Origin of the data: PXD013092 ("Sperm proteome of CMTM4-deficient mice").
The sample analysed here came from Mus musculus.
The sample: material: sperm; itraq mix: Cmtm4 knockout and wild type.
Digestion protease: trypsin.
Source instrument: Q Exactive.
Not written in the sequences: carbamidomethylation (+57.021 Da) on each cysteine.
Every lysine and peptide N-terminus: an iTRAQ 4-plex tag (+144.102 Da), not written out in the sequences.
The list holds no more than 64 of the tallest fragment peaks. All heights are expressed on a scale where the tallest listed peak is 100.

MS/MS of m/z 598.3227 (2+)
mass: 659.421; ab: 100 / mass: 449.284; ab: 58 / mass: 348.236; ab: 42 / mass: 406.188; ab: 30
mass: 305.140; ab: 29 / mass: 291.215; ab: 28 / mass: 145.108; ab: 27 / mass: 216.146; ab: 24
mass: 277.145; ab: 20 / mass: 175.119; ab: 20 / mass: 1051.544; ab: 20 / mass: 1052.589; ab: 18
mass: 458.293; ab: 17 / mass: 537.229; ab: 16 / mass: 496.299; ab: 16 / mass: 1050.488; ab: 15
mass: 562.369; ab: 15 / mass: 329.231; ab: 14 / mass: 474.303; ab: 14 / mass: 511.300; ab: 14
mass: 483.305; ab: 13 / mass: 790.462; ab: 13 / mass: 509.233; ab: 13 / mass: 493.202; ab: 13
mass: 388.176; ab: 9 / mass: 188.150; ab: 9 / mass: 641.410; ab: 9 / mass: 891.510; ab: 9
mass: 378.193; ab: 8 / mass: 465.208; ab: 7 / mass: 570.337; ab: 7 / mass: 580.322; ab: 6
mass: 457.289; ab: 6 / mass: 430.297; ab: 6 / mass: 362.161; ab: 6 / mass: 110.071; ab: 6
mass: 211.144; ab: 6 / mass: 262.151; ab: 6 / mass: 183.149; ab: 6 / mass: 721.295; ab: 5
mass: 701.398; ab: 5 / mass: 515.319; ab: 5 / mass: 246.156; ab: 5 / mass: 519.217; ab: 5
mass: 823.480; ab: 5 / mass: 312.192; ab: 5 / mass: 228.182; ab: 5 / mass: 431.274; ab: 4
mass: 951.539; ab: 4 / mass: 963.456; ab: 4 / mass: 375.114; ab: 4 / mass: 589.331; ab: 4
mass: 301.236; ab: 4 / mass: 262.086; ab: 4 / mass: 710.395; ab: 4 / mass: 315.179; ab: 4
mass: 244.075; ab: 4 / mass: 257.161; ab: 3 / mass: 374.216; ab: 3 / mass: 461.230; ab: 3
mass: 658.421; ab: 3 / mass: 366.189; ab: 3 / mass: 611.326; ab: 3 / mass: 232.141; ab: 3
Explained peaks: y1 at 291.215, y2 at 348.236, y3 at 449.284, y4 at 562.369, y5 at 659.421, y6 at 790.462, y7 at 891.510, b1 at 305.140, b2 at 406.188, b3 at 537.229, y3-H2O at 431.274, y5-H2O at 641.410, b2-H2O at 388.176, b3-H2O at 519.217, a1 at 277.145, a2 at 378.193, a3 at 509.233, int PL-CO at 183.149, int PL at 211.144, int PLT at 312.192, cleaved tag at 145.108
Peptide call: CTMPLTGK (99%)
PTMs: only the fixed ones | Theoretical neutral mass: 1194.6344 Da | Error: -3.0 ppm | Matched intensity: 57% | Precursor neutral mass: 1194.631 Da | Order taken from the database: none